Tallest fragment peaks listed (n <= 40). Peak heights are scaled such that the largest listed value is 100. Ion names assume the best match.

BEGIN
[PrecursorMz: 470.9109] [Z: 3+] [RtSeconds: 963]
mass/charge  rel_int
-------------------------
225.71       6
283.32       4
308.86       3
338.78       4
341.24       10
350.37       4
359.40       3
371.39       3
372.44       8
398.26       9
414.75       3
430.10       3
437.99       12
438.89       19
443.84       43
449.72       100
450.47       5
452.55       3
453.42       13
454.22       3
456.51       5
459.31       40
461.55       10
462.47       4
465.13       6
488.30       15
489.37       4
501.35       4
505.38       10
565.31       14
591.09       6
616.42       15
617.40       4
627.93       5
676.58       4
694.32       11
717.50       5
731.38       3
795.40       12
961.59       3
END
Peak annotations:
y3^2+	225.71
y4	565.31
y4^2+	283.32
y5	694.32
y6	795.40
y6^2+	398.26
y10^2+	627.93
b3	341.24
b4	488.30
b5	616.42
b6	717.50
b6^2+	359.40
b8	961.59
y5-H2O^2+	338.78
y7-H2O^2+	453.42
b6-H2O^2+	350.37
b7-H2O^2+	414.75
b4 M+1	489.37
b5 M+1	617.40
Possible identities:
1) RLAFQTEDM(+15.99)KR: 0.99
PTMs: oxidation on M9; Precursor error: +1.7 ppm; Bonds covered: 7 of 10; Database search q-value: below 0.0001; Taxon: Staphylococcus aureus; Neutral mass: 1409.711 Da; Residues whose order the peaks leave open: L2-A3, M9-R11

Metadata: The biological source of the sample is Staphylococcus aureus subsp. aureus str. Newman. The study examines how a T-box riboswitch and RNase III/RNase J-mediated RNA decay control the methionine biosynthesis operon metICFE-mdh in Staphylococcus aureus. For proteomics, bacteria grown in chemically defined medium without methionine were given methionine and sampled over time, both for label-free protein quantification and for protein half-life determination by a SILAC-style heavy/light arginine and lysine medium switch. Conditions of this sample: strain: Newman; material: cells; medium: chemically defined medium without methionine; treatment: methionine addition after methionine deprivation; dose: 10 mM methionine; time: 60 min after methionine addition; method: Orbitrap Elite, label-free. Protein digestion was performed with trypsin. Fragmented using CID. Fragments were measured at unit resolution, so match them within 0.5 m/z.